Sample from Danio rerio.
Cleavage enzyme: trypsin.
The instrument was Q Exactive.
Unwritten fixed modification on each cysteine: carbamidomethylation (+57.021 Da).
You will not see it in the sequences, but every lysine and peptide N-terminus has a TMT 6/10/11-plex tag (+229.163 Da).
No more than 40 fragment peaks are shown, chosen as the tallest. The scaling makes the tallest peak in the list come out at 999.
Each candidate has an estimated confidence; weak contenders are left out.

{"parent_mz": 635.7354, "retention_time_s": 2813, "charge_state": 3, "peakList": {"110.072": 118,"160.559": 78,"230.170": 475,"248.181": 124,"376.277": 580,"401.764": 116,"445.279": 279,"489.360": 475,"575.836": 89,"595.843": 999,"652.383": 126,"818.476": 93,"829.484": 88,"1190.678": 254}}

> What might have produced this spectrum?
KSGASVSDLILK
Confidence: very high

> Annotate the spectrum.
y1+ +K (376.277), y2+ +L (489.360), b4++ (401.764), b5++ +S (445.279), b8+ +VSD (1190.678), b8++ (595.843), b9++ +L (652.383), tag ion (230.170)

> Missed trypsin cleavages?
1: after K1.

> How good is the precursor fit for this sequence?
The calculated m/z equals 635.7378; accordingly, the error equals -3.7 ppm.